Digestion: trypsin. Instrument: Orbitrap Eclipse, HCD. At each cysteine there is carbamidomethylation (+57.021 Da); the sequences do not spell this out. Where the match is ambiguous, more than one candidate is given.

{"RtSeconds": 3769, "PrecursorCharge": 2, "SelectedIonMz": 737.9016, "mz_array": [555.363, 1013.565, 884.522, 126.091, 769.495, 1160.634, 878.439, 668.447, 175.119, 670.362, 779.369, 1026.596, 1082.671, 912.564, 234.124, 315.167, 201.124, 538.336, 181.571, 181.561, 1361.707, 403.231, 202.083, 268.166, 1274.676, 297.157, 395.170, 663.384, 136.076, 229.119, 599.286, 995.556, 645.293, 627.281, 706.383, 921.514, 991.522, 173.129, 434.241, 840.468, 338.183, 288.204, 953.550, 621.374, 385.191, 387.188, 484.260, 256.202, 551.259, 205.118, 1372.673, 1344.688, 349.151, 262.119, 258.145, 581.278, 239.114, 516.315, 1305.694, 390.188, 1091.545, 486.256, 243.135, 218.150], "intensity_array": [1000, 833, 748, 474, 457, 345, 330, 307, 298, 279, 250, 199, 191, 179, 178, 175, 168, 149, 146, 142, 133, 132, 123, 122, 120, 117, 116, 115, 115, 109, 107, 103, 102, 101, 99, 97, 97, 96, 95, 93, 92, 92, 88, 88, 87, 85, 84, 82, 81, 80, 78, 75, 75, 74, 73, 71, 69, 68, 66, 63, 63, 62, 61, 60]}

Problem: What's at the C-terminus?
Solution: Arginine (R)

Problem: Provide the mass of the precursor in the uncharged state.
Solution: It comes to 1473.789 Da, via (m/z − 1.00728) × 2.

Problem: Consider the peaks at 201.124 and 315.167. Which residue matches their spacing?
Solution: Spacing 114.043 -> asparagine (N), residue mass 114.043.

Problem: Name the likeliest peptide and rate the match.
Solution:
1. ISNFEDTLPK[Acetyl]LR (almost certain)

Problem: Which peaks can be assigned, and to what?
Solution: 175.119 [y1], 288.204 [y2], 555.363 [y4], 668.447 [y5], 769.495 [y6], 884.522 [y7], 1013.565 [y8], 1160.634 [y9], 1274.676 [y10], 1361.707 [y11], 201.124 [b2], 315.167 [b3], 538.336 [y4-NH3], 995.556 [y8-H2O], 1344.688 [y11-NH3], 297.157 [b3-H2O], 173.129 [a2], 202.083 [SN internal], 234.124 [NF-CO internal], 262.119 [NF internal], 268.166 [PK[Acetyl] internal], 349.151 [SNF internal], 126.091 [immonium K(ac)-NH3]

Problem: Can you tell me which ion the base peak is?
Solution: The annotation at m/z 555.363 is y4, which stands for the last 4 residues (PKLR), charge 1+.

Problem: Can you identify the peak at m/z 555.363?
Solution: The peak at m/z 555.363 comes from y4, that is, the last 4 residues (PKLR), charge 1+.